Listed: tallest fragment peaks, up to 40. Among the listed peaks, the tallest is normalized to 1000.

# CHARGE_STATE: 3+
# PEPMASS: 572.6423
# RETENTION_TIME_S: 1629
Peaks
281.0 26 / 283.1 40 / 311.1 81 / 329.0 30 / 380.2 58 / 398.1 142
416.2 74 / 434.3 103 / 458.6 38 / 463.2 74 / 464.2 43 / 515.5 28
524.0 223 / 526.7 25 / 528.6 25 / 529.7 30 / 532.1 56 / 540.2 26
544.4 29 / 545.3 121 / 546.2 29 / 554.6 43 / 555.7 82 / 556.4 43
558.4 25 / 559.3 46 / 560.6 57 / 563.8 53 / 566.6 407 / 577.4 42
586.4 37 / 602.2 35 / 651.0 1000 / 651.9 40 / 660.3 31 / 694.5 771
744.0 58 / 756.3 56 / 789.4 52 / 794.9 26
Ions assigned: 545.3 is y5, 660.3 is y6 +D, 789.4 is y7 +E, 651.0 is y10^2+ +PGK(tmt), 434.3 is y10^3+, 694.5 is y11^2+ +S, 744.0 is y12^2+ +V, 329.0 is b4, 416.2 is b5 +S, 586.4 is b10^2+, 524.0 is y13-H2O^3+, 311.1 is b4-H2O, 398.1 is b5-H2O, 566.6 is precursor-H2O^3+, 546.2 is y5 iso1
Top hit: AGTVSPGK(tmt)EDPVSSR, 99%
Modified residues: a TMT 6/10/11-plex tag on K8; Molecular formula: C69[13C]4H123N20[15N]O26; Monoisotopic mass: 1714.9053 Da; Precursor error: -0.1 ppm; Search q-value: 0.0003; Precursor neutral mass: 1714.905 Da

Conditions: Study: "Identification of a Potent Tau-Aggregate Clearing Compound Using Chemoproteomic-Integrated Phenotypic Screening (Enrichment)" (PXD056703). Species: Homo sapiens. The sample: strain: SH-SY5Y; material: cell lysate; extract: streptavidin enrichment of probe-labelled proteins. Digestion protease: trypsin. Setup: Orbitrap Fusion Lumos, CID. Fragment m/z values are accurate only to about 0.5.